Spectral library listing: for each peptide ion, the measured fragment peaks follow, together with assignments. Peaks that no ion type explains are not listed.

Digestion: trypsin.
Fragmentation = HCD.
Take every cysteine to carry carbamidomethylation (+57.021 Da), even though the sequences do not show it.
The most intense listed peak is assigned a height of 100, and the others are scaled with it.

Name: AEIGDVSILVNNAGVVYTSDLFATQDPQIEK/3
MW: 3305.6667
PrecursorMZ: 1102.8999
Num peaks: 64
120.081 12 Imm-F
129.102 10 y1-H2O
130.086 2 y1-NH3
136.076 16 Imm-Y
147.113 6 y1
173.129 3 SI-CO internal
201.087 14 b2
201.123 8 SI internal
226.119 13 PQ internal
228.134 2 AGV internal
229.093 2 NN internal
237.124 2 YT-CO internal
242.150 3 QI internal
243.134 2 EI internal
244.092 2 QD internal
258.145 16 y2-H2O
265.118 6 YT internal
276.155 9 y2
286.103 6 TSD-H2O internal
286.140 9 IGD internal
304.114 2 TSD internal
314.170 2 b3
316.150 3 SDL internal
339.203 12 PQI internal
341.145 6 QDP internal
345.142 2 TQD internal
357.152 3 NNAG internal
371.192 2 b4
385.207 3 IGDV internal
389.240 12 y3
454.229 6 DPQI internal
467.177 8 YTSD internal
468.209 4 b5-H2O
468.245 13 PQIE internal
486.220 7 b5
517.298 2 y4
557.292 6 a6
585.286 9 b6
596.342 2 y5-H2O
614.351 100 y5
654.307 6 b7-H2O
672.319 6 b7
729.379 20 y6
767.393 7 b8-H2O
785.408 10 b8
840.416 8 y7-NH3
857.435 13 y7
880.478 5 b9-H2O
898.483 9 b9
958.484 30 y8
997.552 6 b10
1029.520 32 y9
1176.590 31 y10
1225.635 2 b12
1289.674 8 y11
1296.685 3 b13
1353.696 3 b14
1404.703 2 y12
1435.749 2 b15-NH3
1452.768 3 b15
1491.731 7 y13
1592.775 6 y14
1593.785 6 y14 isotope
1755.836 3 y15
Estimated probability: 0.99

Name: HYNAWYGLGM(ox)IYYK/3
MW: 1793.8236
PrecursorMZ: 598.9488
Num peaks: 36
110.072 41 Imm-H
129.102 25 y1-H2O
130.086 14 y1-NH3
136.076 100 Imm-Y
143.118 13 GL-CO internal
147.113 17 y1
159.092 52 Imm-W
171.113 9 GL internal
193.097 2 YG-CO internal
205.064 8 GM(ox) internal
221.093 5 YG internal
228.135 7 GLG internal
249.160 3 IY-CO internal
273.136 9 a2
277.154 2 IY internal
301.129 19 b2
310.176 15 y2
318.148 10 LGM(ox) internal
349.152 5 YNA internal
397.162 20 b3-H2O
415.172 13 b3
458.216 5 a4
473.239 18 y3
486.210 39 b4
503.234 2 b8^2
586.326 8 y4
644.295 16 a5
669.359 2 y5-CH4SO
672.289 22 b5
726.383 17 y6-CH4SO
790.381 22 y6
839.470 6 y7-CH4SO
892.374 10 b7
896.484 14 y8-CH4SO
960.485 11 y8
1059.554 3 y9-CH4SO
Estimated probability: 0.99

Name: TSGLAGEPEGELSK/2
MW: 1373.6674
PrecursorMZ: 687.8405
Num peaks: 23
129.102 86 y1-H2O
130.086 16 y1-NH3
147.113 39 y1
161.092 8 a2
171.076 17 b2-H2O
189.087 9 b2
228.098 52 b3-H2O
234.145 7 y2
240.134 6 SGL-H2O internal
246.108 41 b3
258.145 17 SGL internal
299.171 5 GLAG internal
331.197 24 a4
347.230 8 y3
359.192 8 b4
412.218 9 b5-H2O
413.168 16 GEPE internal
469.240 6 b6-H2O
533.290 28 y5
759.388 100 y7
945.453 55 y9
1016.491 52 y10
1186.593 7 y12
Estimated probability: 0.99

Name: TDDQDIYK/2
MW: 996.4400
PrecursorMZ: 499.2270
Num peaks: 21
101.072 19 Imm-Q
129.103 87 y1-H2O
130.087 48 y1-NH3
136.076 41 Imm-Y
147.113 68 y1
189.087 66 a2
199.072 19 b2-H2O
217.082 62 b2
292.165 14 y2-H2O
310.176 99 y2
332.108 12 b3
357.177 11 QDI internal
359.120 100 DDQ internal
423.260 23 y3
472.203 12 DQDI internal
474.148 49 DDQD internal
538.288 32 y4
649.317 25 y5-NH3
666.350 25 y5
781.374 70 y6
896.401 44 y7
Estimated probability: 0.99